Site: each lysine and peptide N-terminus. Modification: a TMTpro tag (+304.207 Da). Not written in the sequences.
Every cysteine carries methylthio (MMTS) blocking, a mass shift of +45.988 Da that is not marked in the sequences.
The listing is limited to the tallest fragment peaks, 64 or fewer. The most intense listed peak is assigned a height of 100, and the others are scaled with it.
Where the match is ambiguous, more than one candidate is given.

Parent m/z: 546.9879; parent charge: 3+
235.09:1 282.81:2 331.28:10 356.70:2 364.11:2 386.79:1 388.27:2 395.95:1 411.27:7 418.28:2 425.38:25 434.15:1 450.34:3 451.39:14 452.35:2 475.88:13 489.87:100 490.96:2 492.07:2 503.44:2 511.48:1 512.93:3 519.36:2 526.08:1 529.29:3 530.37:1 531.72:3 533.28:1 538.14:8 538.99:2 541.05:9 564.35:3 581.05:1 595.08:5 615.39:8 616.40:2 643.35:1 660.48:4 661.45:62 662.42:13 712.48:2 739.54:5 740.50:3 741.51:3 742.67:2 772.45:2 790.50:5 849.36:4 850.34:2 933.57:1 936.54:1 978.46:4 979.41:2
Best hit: FYPHEPLK (prob. 99%)
Mods: only the fixed ones; Formula: C67[13C]14H121N13[15N]4O18; Calculated monoisotopic mass: 1637.9427 Da; Precursor error: -0.5 ppm; Matched intensity: 77%; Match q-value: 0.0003; Protein match: FERM domain-containing protein 3 (FRMD3, A2A2Y4); Location: 111-118
Fragment matches: 451.39: y1 +K; 564.35: y2 +L; 282.81: y2++; 661.45: y3 +P; 331.28: y3++; 790.50: y4 +E; 512.93: y6++ +PH; 615.39: b2 +FY; 849.36: b4 +PH; 425.38: b4++; 978.46: b5 +E; 489.87: b5++; 538.14: b6++ +P; 529.29: b6-H2O++; 541.05: precursor-H2O+++; 616.40: b2 isotope; 662.42: y3 isotope; 850.34: b4 isotope; 979.41: b5 isotope

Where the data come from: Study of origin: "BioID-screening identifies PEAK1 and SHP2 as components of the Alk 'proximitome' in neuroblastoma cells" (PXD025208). Source organism: Homo sapiens. Sample conditions: strain: neuroblastoma cell line expressing inducible ALK-BirA*; material: cells; extract: streptavidin pull-down of biotinylated proteins. Peptides were generated by digestion with trypsin. Fragmentation was carried out by CID, with Orbitrap Fusion Lumos as the instrument. MS2 resolution: low (0.5 m/z tolerance).